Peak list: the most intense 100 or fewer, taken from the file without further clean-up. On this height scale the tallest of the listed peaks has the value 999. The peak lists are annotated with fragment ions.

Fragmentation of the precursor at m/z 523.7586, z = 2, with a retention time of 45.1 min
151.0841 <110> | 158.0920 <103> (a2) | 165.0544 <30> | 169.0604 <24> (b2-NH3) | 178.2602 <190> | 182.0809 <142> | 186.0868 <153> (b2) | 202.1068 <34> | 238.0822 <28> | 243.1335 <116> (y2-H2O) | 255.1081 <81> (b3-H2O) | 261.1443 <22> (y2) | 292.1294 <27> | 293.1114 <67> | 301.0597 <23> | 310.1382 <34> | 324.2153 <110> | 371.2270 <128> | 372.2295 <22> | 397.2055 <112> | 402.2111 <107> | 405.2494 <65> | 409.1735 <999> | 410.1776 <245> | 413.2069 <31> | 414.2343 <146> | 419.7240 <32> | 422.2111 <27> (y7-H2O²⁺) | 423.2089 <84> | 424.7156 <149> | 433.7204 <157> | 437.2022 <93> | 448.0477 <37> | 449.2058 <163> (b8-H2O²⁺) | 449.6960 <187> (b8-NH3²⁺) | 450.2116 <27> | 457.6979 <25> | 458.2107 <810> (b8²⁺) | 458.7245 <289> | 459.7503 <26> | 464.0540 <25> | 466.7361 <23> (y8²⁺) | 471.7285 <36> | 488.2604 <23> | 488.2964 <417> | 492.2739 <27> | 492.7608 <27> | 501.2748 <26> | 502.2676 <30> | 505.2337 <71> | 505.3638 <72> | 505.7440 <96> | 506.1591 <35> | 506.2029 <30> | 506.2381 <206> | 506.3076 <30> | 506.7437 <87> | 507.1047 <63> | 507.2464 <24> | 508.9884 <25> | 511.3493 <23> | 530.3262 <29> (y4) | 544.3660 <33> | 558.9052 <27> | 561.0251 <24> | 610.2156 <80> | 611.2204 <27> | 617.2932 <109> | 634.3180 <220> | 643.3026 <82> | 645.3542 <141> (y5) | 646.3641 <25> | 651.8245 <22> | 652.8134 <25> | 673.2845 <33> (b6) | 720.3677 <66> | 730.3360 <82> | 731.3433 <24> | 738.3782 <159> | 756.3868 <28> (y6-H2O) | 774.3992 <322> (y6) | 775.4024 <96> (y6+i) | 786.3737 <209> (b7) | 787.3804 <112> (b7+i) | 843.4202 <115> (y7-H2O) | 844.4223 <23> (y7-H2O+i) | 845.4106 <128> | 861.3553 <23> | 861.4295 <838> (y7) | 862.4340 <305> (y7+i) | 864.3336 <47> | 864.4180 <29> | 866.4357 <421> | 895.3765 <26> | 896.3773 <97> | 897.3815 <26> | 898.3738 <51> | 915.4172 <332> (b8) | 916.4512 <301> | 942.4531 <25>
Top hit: NASEDRLEL
Probability: 99%
Elemental formula: C42H71N13O18 | Calculated mass: 1045.5040 Da | Error: -1.3 ppm | Intensity explained: 38% | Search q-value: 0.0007 | Protein: Deubiquitinating protein VCPIP1 (VCPIP1, Q96JH7) | Protein positions: 953-961 | Organism: Homo sapiens | Measured neutral mass: 1045.503 Da | Residues the ladder does not order: none
Probably co-isolated: KYLDNPNAL/2 at m/z 524.28, with b3 405.2494, y4 414.2343, b5 634.3180, y6 643.3026, b7 845.4106, b8 916.4512

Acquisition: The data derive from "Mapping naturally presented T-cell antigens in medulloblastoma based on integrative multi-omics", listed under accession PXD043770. The sample derives from Homo sapiens. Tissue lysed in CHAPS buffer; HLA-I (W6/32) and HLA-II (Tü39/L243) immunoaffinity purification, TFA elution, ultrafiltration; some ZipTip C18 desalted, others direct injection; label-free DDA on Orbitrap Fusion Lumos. Conditions of this sample: material: brain tumor tissue; clinical group: medulloblastoma; extract: HLA class I immunoprecipitation (W6/32). No digest: the peptides were measured without adding a protease. Instrument: Orbitrap Fusion Lumos; fragmentation: CID.